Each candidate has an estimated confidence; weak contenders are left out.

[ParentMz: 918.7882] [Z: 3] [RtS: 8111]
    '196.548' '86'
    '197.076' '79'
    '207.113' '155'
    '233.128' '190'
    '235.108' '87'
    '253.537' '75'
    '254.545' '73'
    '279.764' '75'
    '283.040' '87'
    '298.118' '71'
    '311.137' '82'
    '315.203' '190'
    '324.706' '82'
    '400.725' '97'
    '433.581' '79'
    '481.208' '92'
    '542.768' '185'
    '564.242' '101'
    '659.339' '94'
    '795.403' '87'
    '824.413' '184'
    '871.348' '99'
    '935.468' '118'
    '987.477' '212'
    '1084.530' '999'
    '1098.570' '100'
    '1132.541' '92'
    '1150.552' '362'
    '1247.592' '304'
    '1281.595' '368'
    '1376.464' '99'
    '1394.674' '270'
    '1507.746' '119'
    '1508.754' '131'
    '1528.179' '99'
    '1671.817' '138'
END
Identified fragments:
a2	207.113
b2	235.108
y3	315.203
int YPYG	481.208
y10++	542.768
y8	824.413
b8	935.468
y9	987.477
y10	1084.530
b10-H2O	1132.541
b10	1150.552
y11	1247.592
b11	1281.595
b12	1394.674
b13	1507.746
b13 iso1	1508.754
Top candidate: SFISIHSYSQMLLYPYGYTSTPAK
Estimated probability: 90%
Chemical formula: C129H188N28O37S | Monoisotopic mass: 2753.3411 Da | Matched intensity: 67% | Backbone bonds with an ion: 10 of 23 | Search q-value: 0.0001 | Protein: Carboxypeptidase A1 (CPA1, A0A671V097) | Observed mass: 2753.343 Da

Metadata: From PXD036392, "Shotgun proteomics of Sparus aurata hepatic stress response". Species sampled: Sparus aurata. Conditions of this sample: material: liver; trial: overcrowding; time: 54 days. Digested with trypsin. MS instrument: Q Exactive.